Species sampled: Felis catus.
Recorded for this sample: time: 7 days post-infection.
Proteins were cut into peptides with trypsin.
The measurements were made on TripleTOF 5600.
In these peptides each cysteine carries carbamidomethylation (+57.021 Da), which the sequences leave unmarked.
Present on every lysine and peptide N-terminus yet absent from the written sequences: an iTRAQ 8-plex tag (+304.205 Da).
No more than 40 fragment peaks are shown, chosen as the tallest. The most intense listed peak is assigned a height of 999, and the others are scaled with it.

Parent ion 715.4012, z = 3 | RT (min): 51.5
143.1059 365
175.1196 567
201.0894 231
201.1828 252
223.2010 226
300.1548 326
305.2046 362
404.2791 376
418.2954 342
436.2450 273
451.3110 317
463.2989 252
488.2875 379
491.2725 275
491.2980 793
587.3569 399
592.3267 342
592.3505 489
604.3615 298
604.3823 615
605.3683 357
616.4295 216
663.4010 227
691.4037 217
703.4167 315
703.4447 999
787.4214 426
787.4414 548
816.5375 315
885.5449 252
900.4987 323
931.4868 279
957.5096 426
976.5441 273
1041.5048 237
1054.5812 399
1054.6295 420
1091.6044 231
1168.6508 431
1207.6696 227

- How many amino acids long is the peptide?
  Residue count: 16.

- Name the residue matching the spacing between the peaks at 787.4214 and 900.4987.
  Measured gap 113.0773 versus residue mass 113.0841: a match to leucine or isoleucine (L/I).

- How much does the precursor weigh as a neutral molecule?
  2143.182 Da, obtained as 3 × (m/z − 1.00728).

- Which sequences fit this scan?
  WLVLCNPGLAEVIAER, 99%

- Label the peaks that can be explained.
  175.1196 = y1 | 488.2875 = y4 | 587.3569 = y5 | 787.4214 = y7 | 900.4987 = y8 | 1054.5812 = y10 | 1168.6508 = y11 | 491.2980 = b1 | 604.3823 = b2 | 703.4447 = b3 | 816.5375 = b4 | 976.5441 = b5 | 463.2989 = a1 | 201.0894 = internal-AE | 300.1548 = internal-AEV

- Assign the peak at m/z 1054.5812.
  The signal at m/z 1054.5812 is annotated y10: the last 10 residues (PGLAEVIAER), charge 1+.

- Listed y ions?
  y1, y4, y5, y7, y8, y10 and y11.